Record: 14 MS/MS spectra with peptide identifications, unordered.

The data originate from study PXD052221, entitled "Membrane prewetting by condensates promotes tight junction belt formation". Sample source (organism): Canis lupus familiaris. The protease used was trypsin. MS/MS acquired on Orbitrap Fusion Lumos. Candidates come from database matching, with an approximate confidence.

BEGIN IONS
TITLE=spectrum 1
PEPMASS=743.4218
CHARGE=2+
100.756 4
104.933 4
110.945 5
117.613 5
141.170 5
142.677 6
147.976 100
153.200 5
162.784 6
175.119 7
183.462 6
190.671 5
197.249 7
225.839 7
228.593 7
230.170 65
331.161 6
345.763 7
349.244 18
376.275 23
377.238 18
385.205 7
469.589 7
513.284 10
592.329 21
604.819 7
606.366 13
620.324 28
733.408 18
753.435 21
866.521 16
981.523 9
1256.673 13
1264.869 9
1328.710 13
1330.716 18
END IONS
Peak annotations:
376.275	y1 +K(tmt)
606.366	y3 +TE
753.435	y4 +F
866.521	y5 +I
377.238	b1 +(tmt)-F
620.324	b3 +NE
733.408	b4 +I
981.523	b6 +FT
349.244	a1
592.329	a3
230.170	intact tag
Top hit: (tmt)-FNEIFTEK(tmt) (0.99)
Mods: a TMT 6/10/11-plex tag on the N-terminus and a TMT 6/10/11-plex tag on K8 | Mass error: +0.7 ppm | Bonds covered: 6 of 7 | Protein: Lysine-specific demethylase 4A (KDM4A, A0A8C0QLV7) | Protein's organism: Canis lupus

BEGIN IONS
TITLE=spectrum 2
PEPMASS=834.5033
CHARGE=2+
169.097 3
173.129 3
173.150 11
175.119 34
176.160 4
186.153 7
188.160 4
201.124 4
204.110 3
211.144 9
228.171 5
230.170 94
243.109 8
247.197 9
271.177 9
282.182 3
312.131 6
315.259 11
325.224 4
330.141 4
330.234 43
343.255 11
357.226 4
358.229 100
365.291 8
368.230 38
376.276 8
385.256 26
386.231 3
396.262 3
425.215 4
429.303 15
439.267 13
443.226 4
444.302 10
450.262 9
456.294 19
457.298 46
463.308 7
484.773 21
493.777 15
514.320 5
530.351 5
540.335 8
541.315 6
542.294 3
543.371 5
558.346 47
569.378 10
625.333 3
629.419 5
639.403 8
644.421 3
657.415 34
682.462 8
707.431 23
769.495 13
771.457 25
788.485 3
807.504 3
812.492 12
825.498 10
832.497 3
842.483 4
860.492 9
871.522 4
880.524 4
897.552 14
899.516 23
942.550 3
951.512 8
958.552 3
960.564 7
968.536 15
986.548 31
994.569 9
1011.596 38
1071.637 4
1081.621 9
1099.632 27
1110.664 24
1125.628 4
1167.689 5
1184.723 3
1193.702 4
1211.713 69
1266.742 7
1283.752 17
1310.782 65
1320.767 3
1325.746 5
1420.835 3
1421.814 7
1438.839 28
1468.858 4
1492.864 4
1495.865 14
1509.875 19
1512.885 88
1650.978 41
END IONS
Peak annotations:
175.119	y1 +R
385.256	y3 +PL
456.294	y4 +A
569.378	y5 +L
682.462	y6 +L
769.495	y7 +S
897.552	y8 +Q
1011.596	y9 +N
1110.664	y10 +V
1211.713	y11 +T
1310.782	y12 +V
358.229	b1 +(tmt)-Q
457.298	b2 +V
558.346	b3 +T
657.415	b4 +V
771.457	b5 +N
899.516	b6 +Q
986.548	b7 +S
1099.632	b8 +L
1283.752	b10 +LA
271.177	y2-NH3
368.230	y3-NH3
439.267	y4-NH3
880.524	y8-NH3
994.569	y9-NH3
1193.702	y11-H2O
540.335	b3-H2O
541.315	b3-NH3
639.403	b4-H2O
968.536	b7-H2O
1081.621	b8-H2O
330.234	a1
429.303	a2
530.351	a3
629.419	a4
871.522	a6
958.552	a7
1071.637	a8
825.498	p-H2O++
169.097	internal-AP
173.129	internal-VT-CO
201.124	internal-VT
211.144	internal-PL
243.109	internal-NQ
282.182	internal-LAP
312.131	internal-NQS-H2O
330.141	internal-NQS
443.226	internal-TVNQ
230.170	intact tag
Top hit: (tmt)-QVTVNQSLLAPLR (0.99)
Mods: a TMT 6/10/11-plex tag on the N-terminus | Mass error: -0.7 ppm | Bonds covered: 11 of 12 | Protein: Keratin, type II cytoskeletal 7 (KRT86, A0A8I3PV96) | Protein's organism: Canis lupus

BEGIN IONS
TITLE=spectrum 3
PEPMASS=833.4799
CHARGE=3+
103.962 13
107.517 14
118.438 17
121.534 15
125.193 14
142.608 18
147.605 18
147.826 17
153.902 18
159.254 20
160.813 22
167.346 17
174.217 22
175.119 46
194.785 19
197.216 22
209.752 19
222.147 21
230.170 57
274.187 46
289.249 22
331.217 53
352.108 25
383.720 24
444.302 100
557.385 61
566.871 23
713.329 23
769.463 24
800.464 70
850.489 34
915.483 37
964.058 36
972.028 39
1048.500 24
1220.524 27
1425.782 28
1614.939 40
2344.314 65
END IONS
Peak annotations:
175.119	y1 +R
274.187	y2 +V
800.464	y7
915.483	y8 +D
1614.939	y12
331.217	b1 +(tmt)-T
444.302	b2 +L
557.385	b3 +L
769.463	b5 +PD
230.170	intact tag
Top hit: (tmt)-TLLPDDTQK(tmt)LDNLLGEVR (0.99)
Mods: a TMT 6/10/11-plex tag on the N-terminus and a TMT 6/10/11-plex tag on K9 | Mass error: +0.8 ppm | Bonds covered: 9 of 17 | Protein: Actin cross-linking family 7 (MACF1, A0A8C0TGK1) | Protein's organism: Canis lupus

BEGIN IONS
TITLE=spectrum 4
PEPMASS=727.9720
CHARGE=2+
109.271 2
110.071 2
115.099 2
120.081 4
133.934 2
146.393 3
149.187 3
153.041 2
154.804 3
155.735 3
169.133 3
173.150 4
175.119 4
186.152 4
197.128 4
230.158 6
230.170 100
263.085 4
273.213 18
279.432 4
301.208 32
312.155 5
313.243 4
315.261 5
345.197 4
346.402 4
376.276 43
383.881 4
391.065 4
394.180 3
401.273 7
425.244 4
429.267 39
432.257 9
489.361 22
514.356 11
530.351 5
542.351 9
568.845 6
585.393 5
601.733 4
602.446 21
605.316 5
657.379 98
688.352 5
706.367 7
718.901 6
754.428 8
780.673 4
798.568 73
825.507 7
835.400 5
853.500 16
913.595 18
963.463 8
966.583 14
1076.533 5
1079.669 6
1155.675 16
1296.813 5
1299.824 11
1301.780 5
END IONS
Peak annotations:
376.276	y1 +K(tmt)
489.361	y2 +L
602.446	y3 +L
798.568	y5 +PV
913.595	y6 +D
301.208	b1 +(tmt)-A
429.267	b2 +Q
542.351	b3 +I
657.379	b4 +D
754.428	b5 +P
853.500	b6 +V
966.583	b7 +L
1079.669	b8 +L
273.213	a1
401.273	a2
514.356	a3
825.507	a6
169.133	internal-PV-CO
197.128	internal-PV
312.155	internal-DPV
230.170	intact tag
Top hit: (tmt)-AQIDPVLLK(tmt) (0.99)
Mods: a TMT 6/10/11-plex tag on the N-terminus and a TMT 6/10/11-plex tag on K9 | Mass error: +1.4 ppm | Bonds covered: 8 of 8 | Protein: Remodeling and spacing factor 1 (RSF1, A0A8C0P654) | Protein's organism: Canis lupus

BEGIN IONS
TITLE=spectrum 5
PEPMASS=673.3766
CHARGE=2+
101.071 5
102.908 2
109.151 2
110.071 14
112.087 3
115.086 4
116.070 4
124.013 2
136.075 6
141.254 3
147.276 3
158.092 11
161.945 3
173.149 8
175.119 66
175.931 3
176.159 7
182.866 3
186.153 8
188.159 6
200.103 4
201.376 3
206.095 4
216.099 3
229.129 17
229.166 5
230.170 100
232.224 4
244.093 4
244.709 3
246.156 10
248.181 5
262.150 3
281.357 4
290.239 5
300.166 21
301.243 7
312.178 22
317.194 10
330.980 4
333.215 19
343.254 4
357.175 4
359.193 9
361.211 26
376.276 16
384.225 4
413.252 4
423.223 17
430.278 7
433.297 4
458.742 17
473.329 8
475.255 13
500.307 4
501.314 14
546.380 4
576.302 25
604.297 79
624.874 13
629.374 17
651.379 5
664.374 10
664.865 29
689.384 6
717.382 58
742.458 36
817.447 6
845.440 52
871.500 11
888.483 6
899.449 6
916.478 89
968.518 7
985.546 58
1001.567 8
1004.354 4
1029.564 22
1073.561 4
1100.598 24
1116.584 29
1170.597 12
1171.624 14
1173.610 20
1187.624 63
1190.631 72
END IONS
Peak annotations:
175.119	y1 +R
246.156	y2 +A
317.194	y3 +A
430.278	y4 +I
501.314	y5 +A
629.374	y6 +Q
742.458	y7 +I
871.500	y8 +E
985.546	y9 +N
361.211	b1 +(tmt)-M
475.255	b2 +N
604.297	b3 +E
717.382	b4 +I
845.440	b5 +Q
916.478	b6 +A
1029.564	b7 +I
1100.598	b8 +A
158.092	y1-NH3
229.129	y2-NH3
300.166	y3-NH3
413.252	y4-NH3
968.518	y9-NH3
899.449	b6-NH3
333.215	a1
576.302	a3
689.384	a4
817.447	a5
888.483	a6
1001.567	a7
664.374	p-H2O++
664.865	p-NH3++
200.103	internal-QA
216.099	internal-NE-CO
244.093	internal-NE
357.175	internal-NEI
384.225	internal-QAIA
101.071	Imm-Q
112.087	Imm-R-NH3
230.170	intact tag
Top hit: (tmt)-MNEIQAIAAR (0.99)
Mods: a TMT 6/10/11-plex tag on the N-terminus | Mass error: -0.0 ppm | Bonds covered: 9 of 9 | Protein: Laminin subunit beta-3 (LAMB3, A0A8C0SZC7) | Protein's organism: Canis lupus

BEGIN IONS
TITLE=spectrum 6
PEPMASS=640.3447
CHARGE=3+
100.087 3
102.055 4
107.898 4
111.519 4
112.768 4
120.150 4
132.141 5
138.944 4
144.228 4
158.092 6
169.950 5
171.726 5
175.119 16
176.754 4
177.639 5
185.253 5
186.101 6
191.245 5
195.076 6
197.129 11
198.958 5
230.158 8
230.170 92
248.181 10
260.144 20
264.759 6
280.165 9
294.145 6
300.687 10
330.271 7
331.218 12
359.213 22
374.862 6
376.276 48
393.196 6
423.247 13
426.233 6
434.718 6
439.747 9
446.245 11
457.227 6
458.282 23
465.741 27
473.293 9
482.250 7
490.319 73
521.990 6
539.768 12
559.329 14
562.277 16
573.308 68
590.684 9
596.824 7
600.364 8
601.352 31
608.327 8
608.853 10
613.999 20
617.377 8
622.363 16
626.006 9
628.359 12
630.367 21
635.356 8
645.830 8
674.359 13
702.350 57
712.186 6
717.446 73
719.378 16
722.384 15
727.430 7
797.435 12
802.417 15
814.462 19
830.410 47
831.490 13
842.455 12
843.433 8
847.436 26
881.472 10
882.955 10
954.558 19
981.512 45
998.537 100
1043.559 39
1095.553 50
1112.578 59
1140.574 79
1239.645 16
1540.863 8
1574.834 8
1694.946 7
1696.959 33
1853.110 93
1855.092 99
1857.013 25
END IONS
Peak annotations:
175.119	y1 +R
722.384	y6
439.747	y7++ +R
1574.834	y14
446.245	b2 +(tmt)-DT
559.329	b3 +L
630.367	b4 +A
158.092	y1-NH3
102.055	Imm-E
230.170	intact tag
Top hit: (tmt)-DTLAPGQERPYSTVR (0.90)
Mods: a TMT 6/10/11-plex tag on the N-terminus | Mass error: +0.6 ppm | Bonds covered: 7 of 14

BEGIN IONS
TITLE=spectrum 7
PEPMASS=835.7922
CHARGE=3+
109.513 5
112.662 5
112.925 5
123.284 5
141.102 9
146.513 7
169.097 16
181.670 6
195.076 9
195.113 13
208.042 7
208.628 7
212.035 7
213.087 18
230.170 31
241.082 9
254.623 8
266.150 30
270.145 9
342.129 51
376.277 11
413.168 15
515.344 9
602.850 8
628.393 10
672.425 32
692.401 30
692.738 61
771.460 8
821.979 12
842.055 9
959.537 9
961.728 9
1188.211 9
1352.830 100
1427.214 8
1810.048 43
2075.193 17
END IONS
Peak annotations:
376.277	y1 +K(tmt)
672.425	y5
515.344	y6++ +K(tmt)
628.393	y8++ +PE
1352.830	y9 +P
1810.048	y14
2075.193	y17 +PPA
241.082	b2-H2O
342.129	b3-H2O
413.168	b4-H2O
141.102	internal-AP-CO
169.097	internal-AP
195.113	internal-PP
266.150	internal-APP
270.145	internal-TAP
230.170	intact tag
Top hit: (ac)-SETAPPAPATSTPPEK(tmt)PAAGK(tmt) (0.90)
Mods: acetylation on the N-terminus, a TMT 6/10/11-plex tag on K16 and a TMT 6/10/11-plex tag on K21 | Mass error: +0.8 ppm | Bonds covered: 7 of 20 | Protein: H1.1 linker histone, cluster member (H1-1, A0A8I3Q6R5) | Protein's organism: Canis lupus

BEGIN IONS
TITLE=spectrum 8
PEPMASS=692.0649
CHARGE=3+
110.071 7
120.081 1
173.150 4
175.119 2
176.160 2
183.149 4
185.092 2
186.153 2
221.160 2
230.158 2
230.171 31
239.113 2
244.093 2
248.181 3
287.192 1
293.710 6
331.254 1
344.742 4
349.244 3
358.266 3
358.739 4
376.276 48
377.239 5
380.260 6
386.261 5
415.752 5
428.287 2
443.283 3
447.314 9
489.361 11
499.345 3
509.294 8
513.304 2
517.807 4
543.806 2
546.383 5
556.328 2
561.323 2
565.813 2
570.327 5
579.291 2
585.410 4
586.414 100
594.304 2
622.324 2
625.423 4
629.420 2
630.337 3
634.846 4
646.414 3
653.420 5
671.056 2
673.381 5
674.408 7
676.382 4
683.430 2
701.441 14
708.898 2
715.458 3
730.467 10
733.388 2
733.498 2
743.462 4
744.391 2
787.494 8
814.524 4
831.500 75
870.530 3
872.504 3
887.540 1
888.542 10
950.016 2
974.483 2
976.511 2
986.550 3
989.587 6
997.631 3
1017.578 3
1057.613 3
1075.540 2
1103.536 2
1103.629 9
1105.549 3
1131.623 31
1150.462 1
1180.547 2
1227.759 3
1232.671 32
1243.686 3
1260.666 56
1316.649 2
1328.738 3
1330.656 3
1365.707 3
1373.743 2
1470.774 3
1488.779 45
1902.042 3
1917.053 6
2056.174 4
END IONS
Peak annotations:
376.276	y1 +K(tmt)
489.361	y2 +I
586.414	y3 +P
293.710	y3++
701.441	y4 +D
814.524	y5 +I
1057.613	y7 +NE
1243.686	y8 +W
744.391	y10++ +ED
358.739	b2++ +(tmt)-K(tmt)E
831.500	b3 +D
1017.578	b4 +W
509.294	b4++
1131.623	b5 +N
1260.666	b6 +E
1373.743	b7 +I
1488.779	b8 +D
358.266	y1-H2O
683.430	y4-H2O
622.324	b6-NH3++
1470.774	b8-H2O
989.587	a4
1103.629	a5
1232.671	a6
244.093	internal-NE
230.171	intact tag
Top hit: (tmt)-K(tmt)EDWNEIDPIK(tmt) (0.99)
Mods: a TMT 6/10/11-plex tag on the N-terminus, a TMT 6/10/11-plex tag on K1 and a TMT 6/10/11-plex tag on K11 | Mass error: +0.7 ppm | Bonds covered: 10 of 10

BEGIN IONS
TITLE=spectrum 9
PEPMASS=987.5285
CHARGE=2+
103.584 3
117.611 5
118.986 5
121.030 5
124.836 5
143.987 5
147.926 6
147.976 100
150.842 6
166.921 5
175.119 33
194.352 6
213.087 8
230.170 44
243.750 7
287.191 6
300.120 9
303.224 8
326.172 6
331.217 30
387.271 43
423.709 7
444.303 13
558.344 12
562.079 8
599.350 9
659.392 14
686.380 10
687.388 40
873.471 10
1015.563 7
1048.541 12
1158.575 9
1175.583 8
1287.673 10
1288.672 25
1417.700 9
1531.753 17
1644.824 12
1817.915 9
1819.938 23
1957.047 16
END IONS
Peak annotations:
175.119	y1 +R
387.271	y3 +LV
599.350	y5 +PD
686.380	y6 +S
1287.673	y11
331.217	b1 +(tmt)-T
444.303	b2 +L
558.344	b3 +N
687.388	b4 +E
873.471	b5 +W
1175.583	b8 +SSQ
1288.672	b9 +I
1158.575	b8-NH3
303.224	a1
659.392	a4
213.087	internal-PD
300.120	internal-SPD
326.172	internal-PDL
230.170	intact tag
Top hit: (tmt)-TLNEWSSQISPDLVR (0.99)
Mods: a TMT 6/10/11-plex tag on the N-terminus | Mass error: +0.2 ppm | Bonds covered: 10 of 14 | Protein: Glutamate--cysteine ligase regulatory subunit (GCLM, A0A8C0Q7C6) | Protein's organism: Canis lupus

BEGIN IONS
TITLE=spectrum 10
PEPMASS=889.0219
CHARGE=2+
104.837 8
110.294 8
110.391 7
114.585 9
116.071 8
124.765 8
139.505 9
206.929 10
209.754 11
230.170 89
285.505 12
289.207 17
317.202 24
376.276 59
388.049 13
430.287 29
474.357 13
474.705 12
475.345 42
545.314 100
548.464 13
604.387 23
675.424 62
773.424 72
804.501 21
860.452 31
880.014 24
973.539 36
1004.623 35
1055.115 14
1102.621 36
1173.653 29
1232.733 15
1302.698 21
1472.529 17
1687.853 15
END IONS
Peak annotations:
376.276	y1 +K(tmt)
475.345	y2 +V
604.387	y3 +E
804.501	y5 +IS
1004.623	y7 +SI
1232.733	y9 +LD
317.202	b1 +(tmt)-S
430.287	b2 +L
545.314	b3 +D
773.424	b5 +LD
860.452	b6 +S
973.539	b7 +I
1173.653	b9 +IS
1302.698	b10 +E
1102.621	y8-NH3
289.207	a1
880.014	p-H2O++
230.170	intact tag
Top hit: (tmt)-SLDLDSIISEVK(tmt) (0.99)
Mods: a TMT 6/10/11-plex tag on the N-terminus and a TMT 6/10/11-plex tag on K12 | Mass error: +0.3 ppm | Bonds covered: 9 of 11

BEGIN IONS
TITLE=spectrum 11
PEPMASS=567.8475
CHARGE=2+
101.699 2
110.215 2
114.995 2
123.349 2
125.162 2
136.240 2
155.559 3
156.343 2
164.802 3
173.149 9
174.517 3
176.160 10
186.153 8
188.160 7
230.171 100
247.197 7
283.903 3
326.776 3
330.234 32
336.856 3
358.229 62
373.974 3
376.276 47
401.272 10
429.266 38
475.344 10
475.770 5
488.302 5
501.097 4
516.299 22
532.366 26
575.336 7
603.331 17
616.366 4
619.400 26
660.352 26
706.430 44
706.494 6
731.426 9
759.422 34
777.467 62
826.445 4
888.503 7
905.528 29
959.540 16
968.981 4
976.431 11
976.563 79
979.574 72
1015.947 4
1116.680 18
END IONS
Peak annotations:
376.276	y1 +K(tmt)
475.344	y2 +V
532.366	y3 +G
619.400	y4 +S
706.430	y5 +S
777.467	y6 +A
358.229	b1 +(tmt)-Q
429.266	b2 +A
516.299	b3 +S
603.331	b4 +S
660.352	b5 +G
759.422	b6 +V
330.234	a1
401.272	a2
488.302	a3
575.336	a4
731.426	a6
230.171	intact tag
Top hit: (tmt)-QASSGVK(tmt) (0.99)
Mods: a TMT 6/10/11-plex tag on the N-terminus and a TMT 6/10/11-plex tag on K7 | Mass error: -0.5 ppm | Bonds covered: 6 of 6

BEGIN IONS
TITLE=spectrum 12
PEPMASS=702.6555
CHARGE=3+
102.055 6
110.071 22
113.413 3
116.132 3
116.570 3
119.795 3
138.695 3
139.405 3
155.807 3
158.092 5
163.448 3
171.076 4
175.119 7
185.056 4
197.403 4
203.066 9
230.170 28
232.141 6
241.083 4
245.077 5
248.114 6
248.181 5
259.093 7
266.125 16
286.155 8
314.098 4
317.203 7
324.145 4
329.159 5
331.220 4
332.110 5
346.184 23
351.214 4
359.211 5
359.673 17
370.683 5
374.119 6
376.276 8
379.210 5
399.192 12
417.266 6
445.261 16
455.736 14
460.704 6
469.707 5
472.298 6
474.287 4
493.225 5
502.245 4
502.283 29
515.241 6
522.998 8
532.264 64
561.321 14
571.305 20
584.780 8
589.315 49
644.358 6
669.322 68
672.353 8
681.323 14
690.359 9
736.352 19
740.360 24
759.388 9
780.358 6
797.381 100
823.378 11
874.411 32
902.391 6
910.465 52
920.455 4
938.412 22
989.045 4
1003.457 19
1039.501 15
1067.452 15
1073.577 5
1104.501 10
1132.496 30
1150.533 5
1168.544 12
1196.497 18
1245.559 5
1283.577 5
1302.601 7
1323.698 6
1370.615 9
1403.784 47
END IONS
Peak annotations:
175.119	y1 +R
232.141	y2 +G
346.184	y3 +N
532.264	y4 +W
669.322	y5 +H
740.360	y6 +A
370.683	y6++
797.381	y7 +G
399.192	y7++
910.465	y8 +L
455.736	y8++
1039.501	y9 +E
1168.544	y10 +E
584.780	y10++
1283.577	y11 +D
1370.615	y12 +S
317.203	b1 +(tmt)-S
445.261	b2 +Q
502.283	b3 +G
589.315	b4 +S
736.352	b5 +M(ox)
823.378	b6 +S
938.412	b7 +D
1067.452	b8 +E
1196.497	b9 +E
158.092	y1-NH3
329.159	y3-NH3
515.241	y4-NH3
780.358	y7-NH3
1150.533	y10-H2O
571.305	b4-H2O
672.353	b5-CH4SO
759.388	b6-CH4SO
874.411	b7-CH4SO
1003.457	b8-CH4SO
1132.496	b9-CH4SO
1302.601	b11-CH4SO
417.266	a2
474.287	a3
561.321	a4
681.323	p-CH4SO+++
185.056	internal-SD-H2O
203.066	internal-SD
241.083	internal-EE-H2O
245.077	internal-DE
259.093	internal-EE
266.125	internal-GAH
314.098	internal-SDE-H2O
324.145	internal-HW
332.110	internal-SDE
374.119	internal-DEE
379.210	internal-LGAH
102.055	Imm-E
110.071	Imm-H
230.170	intact tag
Top hit: (tmt)-SQGSM(ox)SDEELGAHWNGR (0.99)
Mods: a TMT 6/10/11-plex tag on the N-terminus and oxidation on M5 | Mass error: +0.5 ppm | Bonds covered: 16 of 16 | Protein: Cingulin (CGN, A7YH32) | Protein's organism: Canis lupus

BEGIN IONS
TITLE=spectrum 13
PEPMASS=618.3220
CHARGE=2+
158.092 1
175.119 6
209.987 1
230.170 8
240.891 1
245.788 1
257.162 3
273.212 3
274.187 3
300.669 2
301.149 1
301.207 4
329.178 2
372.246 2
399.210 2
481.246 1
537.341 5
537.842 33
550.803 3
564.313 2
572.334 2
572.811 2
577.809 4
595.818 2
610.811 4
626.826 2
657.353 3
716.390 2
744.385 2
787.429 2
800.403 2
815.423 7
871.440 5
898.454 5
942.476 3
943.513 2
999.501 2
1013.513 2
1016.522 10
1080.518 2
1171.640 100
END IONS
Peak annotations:
175.119	y1 +R
274.187	y2 +V
301.207	b1 +(tmt)-A
372.246	b2 +A
657.353	b5 +NNG
744.385	b6 +S
815.423	b7 +A
158.092	y1-NH3
257.162	y2-NH3
800.403	y8-CH4SO
871.440	y9-CH4SO
898.454	b8-CH4SO
273.212	a1
716.390	a6
787.429	a7
230.170	intact tag
Top hit: (tmt)-AANNGSAM(ox)VR (0.90)
Mods: a TMT 6/10/11-plex tag on the N-terminus and oxidation on M8 | Mass error: +0.3 ppm | Bonds covered: 7 of 9 | Protein: Enhancer of mRNA-decapping protein 4 (EDC4, A0A8C0SNP9) | Protein's organism: Canis lupus

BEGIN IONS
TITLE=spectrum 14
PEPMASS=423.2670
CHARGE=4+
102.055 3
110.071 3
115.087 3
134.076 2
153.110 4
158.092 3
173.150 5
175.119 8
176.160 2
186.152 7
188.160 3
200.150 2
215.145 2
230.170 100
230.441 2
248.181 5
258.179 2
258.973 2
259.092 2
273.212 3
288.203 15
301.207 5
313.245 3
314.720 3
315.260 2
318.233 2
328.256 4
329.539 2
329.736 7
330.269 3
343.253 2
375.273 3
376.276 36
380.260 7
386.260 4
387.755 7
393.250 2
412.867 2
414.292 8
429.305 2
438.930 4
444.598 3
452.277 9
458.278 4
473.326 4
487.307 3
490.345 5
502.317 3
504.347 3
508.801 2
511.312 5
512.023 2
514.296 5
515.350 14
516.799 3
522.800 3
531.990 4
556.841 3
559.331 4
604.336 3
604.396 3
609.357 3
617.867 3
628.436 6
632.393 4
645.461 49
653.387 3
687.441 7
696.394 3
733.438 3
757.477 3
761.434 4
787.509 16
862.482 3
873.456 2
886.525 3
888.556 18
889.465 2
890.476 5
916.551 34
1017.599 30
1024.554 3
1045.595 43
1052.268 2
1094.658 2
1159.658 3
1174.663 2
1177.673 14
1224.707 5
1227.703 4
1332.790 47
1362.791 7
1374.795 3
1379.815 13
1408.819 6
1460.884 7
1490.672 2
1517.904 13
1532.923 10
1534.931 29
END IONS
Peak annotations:
376.276	y1 +K(tmt)
645.461	y3 +LR
387.755	y4++ +E
452.277	y5++ +E
516.799	y6++ +E
301.207	b1 +(tmt)-A
329.736	b2++ +K(tmt)
787.509	b3 +E
916.551	b4 +E
1045.595	b5 +E
438.930	b7+++ +LR
515.350	y2-NH3
258.179	y2-NH3++
628.436	y3-NH3
314.720	y3-NH3++
757.477	y4-NH3
886.525	y5-NH3
514.296	b5-H2O++
273.212	a1
888.556	a4
1017.599	a5
102.055	Imm-E
230.170	intact tag
Top hit: (tmt)-AK(tmt)EEELRK(tmt) (0.99)
Mods: a TMT 6/10/11-plex tag on the N-terminus, a TMT 6/10/11-plex tag on K2 and a TMT 6/10/11-plex tag on K8 | Mass error: -0.3 ppm | Bonds covered: 6 of 7